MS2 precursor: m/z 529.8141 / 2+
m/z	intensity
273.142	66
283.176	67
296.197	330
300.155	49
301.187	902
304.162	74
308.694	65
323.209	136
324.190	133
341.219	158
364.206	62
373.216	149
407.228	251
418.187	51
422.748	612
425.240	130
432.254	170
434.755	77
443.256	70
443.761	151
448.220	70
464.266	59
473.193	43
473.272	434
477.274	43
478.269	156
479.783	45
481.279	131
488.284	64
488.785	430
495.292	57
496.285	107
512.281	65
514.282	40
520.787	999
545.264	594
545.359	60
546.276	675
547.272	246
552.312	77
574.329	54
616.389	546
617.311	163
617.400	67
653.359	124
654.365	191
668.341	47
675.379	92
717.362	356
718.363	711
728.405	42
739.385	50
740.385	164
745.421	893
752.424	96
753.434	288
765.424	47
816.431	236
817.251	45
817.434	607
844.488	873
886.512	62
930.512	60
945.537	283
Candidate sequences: {"LTVEALKER": "99%"}
Modified residues: none | Matched intensity: 31% | Cleavages seen: 7 of 8 | Source protein: Cyclic nucleotide-binding domain protein (MXAN_6248, Q1CYZ6) | Species: Myxococcus xanthus | Measured neutral mass: 1057.614 Da | Order taken from the database: E8-R9
Fragment ions: b(3)-H2O at 296.197 | internal-VEA at 300.155 | y(2) at 304.162 | y(5)++ at 308.694 | y(6)-H2O++ at 364.206 | y(6)++ at 373.216 | y(7)++ at 422.748 | b(4)-H2O at 425.240 | y(3) at 432.254 | b(4) at 443.256 | y(8)-H2O++ at 464.266 | y(8)++ at 473.272 | b(5)-H2O at 496.285 | b(5) at 514.282 | y(6)-NH3 at 728.405 | y(6) at 745.421 | y(7) at 844.488 | y(8) at 945.537
Further peaks fit a co-eluting peptide: QLVTAPM[Oxidation]PGK [z=2] - y(3) at 301.187 | b(3) at 341.219 | y(4) at 448.220 | y(7) at 717.362 | y(8) at 816.431

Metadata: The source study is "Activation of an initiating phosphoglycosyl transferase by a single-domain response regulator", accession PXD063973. organism=Myxococcus xanthus DK 1622. Sample conditions: strain: DK1622 background; material: cells. Proteins were digested with trypsin. Fragmentation: HCD; instrument: Orbitrap Exploris 480.